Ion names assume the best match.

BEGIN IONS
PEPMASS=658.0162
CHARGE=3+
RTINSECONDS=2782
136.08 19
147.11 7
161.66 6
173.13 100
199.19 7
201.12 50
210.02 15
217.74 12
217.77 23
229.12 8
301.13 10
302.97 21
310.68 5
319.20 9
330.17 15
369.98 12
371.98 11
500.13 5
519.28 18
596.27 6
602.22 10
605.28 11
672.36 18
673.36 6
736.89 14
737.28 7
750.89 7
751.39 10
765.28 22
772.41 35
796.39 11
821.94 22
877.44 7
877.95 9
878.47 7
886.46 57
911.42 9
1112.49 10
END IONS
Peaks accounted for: y1+ +K 147.11, y3+ +TA 319.20, y13++ 672.36, y14++ +E 736.89, y15++ +A 772.41, y16++ +V 821.94, y17++ +E 886.46, b2+ +TV 201.12, b3+ +E 330.17, b17++ 877.95, a2+ 173.13, int VE 229.12
Shortlist:
1) TVEVAEGEAVRTPQSVTAK, high
Modifications: none
Molecular formula: C83H142N24O31
Monoisotopic mass: 1971.0273 Da
Error: -0.3 ppm
Explained intensity: 54%
Bonds covered: 8 of 18
Neutral mass: 1971.027 Da
Order taken from the database: T1-V2, G7-V16

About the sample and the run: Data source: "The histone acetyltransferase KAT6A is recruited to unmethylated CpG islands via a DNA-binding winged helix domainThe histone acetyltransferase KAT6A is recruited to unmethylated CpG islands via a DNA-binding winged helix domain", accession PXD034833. The origin of the sample is Homo sapiens. Proteolytic enzyme: trypsin. Fragment spectra were generated by HCD and measured on Q Exactive HF.